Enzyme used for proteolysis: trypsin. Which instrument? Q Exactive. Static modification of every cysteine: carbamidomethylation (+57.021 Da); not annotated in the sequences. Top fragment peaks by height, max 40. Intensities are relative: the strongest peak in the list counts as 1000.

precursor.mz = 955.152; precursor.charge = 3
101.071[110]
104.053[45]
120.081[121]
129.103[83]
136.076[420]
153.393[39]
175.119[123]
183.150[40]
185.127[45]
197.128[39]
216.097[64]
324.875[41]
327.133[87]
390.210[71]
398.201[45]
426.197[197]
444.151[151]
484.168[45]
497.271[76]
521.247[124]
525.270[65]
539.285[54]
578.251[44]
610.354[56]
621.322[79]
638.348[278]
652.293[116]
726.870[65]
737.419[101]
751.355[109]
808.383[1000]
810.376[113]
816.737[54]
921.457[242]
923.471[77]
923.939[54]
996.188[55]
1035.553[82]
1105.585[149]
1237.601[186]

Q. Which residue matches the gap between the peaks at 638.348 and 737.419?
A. Gap: 99.071 | Match: valine (V) | Residue mass: 99.068

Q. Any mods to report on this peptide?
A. No, none.

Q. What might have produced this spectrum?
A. {"VPDNVLVQQEDLTSGYALLGVMMNTR": "99%"}

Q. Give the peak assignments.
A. 101.071: immonium Q | 104.053: immonium M | 136.076: immonium Y | 175.119: y1 | 185.127: AL internal | 197.128: b2 | 216.097: NT internal | 390.210: y3 | 398.201: a4 | 426.197: b4 | 497.271: a5 | 521.247: y4 | 525.270: b5 | 539.285: PDNVL internal | 610.354: a6 | 621.322: b6-NH3 | 638.348: b6 | 652.293: y5 | 737.419: b7 | 751.355: y6 | 808.383: y7 | 921.457: y8 | 1105.585: y10 | 1237.601: b11

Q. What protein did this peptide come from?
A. Redox-sensing transcriptional repressor Rex (rex, A0AA87TDX8, Treponema medium), residues 184 to 209.